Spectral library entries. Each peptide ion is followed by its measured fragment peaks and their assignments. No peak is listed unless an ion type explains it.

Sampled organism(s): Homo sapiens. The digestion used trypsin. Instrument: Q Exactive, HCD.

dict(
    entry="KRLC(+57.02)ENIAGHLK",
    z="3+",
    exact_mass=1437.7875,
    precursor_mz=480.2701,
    peaks=[(525.314, 999, "y5"), (801.402, 500, "b6"), (110.071, 401, "imm(H)"), (266.125, 387, "int AGH"), (129.102, 384, "y1-H2O"), (454.277, 346, "y4"), (392.692, 329, "b6-NH3^2"), (147.113, 306, "y1"), (784.375, 291, "b6-NH3"), (379.209, 253, "int IAGH"), (687.360, 236, "b5"), (638.398, 234, "y6"), (401.205, 226, "b6^2"), (130.086, 223, "y1-NH3"), (260.197, 168, "y2"), (590.306, 153, "b10^2"), (1042.544, 137, "b9"), (308.172, 113, "int GHL"), (397.256, 91, "y3")]
)
Chance of being right: 99%

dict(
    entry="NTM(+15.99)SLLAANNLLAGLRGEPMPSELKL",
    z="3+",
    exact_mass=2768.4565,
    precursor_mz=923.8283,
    peaks=[(1047.572, 999, "y20^2"), (1104.113, 880, "y21^2"), (1012.053, 573, "y19^2"), (260.197, 440, "y2"), (432.155, 356, "b4-H2O"), (686.408, 348, "y6"), (1204.172, 329, "y23^2"), (545.239, 311, "b5-H2O"), (216.098, 277, "b2"), (363.133, 244, "b3"), (976.535, 242, "y18^2"), (450.165, 236, "b4"), (914.502, 233, "y8"), (1160.656, 204, "y22^2"), (235.075, 182, "int M(+15.99)S"), (373.281, 181, "y3"), (314.135, 177, "int PSE"), (427.219, 176, "int PSEL"), (555.314, 172, "int PSELK"), (242.186, 166, "y2-H2O"), (188.103, 159, "a2"), (348.159, 150, "int M(+15.99)SL"), (1497.808, 147, "y14"), (1426.771, 131, "y13"), (345.123, 123, "b3-H2O"), (1095.608, 117, "y21-NH3^2"), (1610.897, 112, "y15"), (185.092, 110, "int PS"), (658.322, 102, "b6-H2O")]
)
Chance of being right: 99%